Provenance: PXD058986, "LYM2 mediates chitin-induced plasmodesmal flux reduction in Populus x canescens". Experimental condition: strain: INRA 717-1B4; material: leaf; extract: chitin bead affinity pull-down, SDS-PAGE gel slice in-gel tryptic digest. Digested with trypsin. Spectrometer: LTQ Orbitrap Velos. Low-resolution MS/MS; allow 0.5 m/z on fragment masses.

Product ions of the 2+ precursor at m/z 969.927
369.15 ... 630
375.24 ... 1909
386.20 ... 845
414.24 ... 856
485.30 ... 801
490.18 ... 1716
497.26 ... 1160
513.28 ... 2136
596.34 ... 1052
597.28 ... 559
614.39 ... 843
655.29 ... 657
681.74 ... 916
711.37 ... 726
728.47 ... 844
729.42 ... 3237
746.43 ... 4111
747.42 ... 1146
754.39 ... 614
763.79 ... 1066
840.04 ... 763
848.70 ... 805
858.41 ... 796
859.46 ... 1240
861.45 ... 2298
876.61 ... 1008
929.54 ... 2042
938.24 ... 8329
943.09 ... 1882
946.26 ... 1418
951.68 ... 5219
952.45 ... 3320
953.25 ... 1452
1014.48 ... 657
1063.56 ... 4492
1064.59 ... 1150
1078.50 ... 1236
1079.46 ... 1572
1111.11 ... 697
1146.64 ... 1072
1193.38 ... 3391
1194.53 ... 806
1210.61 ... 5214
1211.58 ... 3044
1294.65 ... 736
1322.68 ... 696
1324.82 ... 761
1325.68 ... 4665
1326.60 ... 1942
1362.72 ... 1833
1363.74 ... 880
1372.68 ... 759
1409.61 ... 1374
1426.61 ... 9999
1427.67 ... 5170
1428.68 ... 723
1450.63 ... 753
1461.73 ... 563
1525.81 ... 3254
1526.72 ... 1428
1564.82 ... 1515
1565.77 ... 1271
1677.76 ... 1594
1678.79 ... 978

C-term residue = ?
R (arginine).

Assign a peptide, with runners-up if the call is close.
WGGLVTDM[Oxidation]SDDQQDISR (confidence 0.99)

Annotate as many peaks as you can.
y3+: 375.24
a4+: 386.20
b4+: 414.24
a5+: 485.30
y4+: 490.18
b5+: 513.28
b6-H2O+: 596.34
b6+: 614.39
b7-H2O+: 711.37
y6-H2O+: 728.47
b7+: 729.42
y6+: 746.43
y6+ M+1: 747.42
y13-H2O++: 754.39
y13++: 763.79
y15++: 848.70
b8-H2O+: 858.41
y7+: 861.45
b8+: 876.61
y9+: 1063.56
y9+ M+1: 1064.59
b10+: 1078.50
b11+: 1193.38
b11+ M+1: 1194.53
y10+: 1210.61
y10+ M+1: 1211.58
y11+: 1325.68
y11+ M+1: 1326.60
y12-NH3+: 1409.61
y12+: 1426.61
y12+ M+1: 1427.67
y13+: 1525.81
y13+ M+1: 1526.72
b14+: 1564.82
b14+ M+1: 1565.77
b15+: 1677.76
b15+ M+1: 1678.79

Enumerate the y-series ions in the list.
y3, y4, y6, y7, y9, y10, y11, y12, y13 and y15.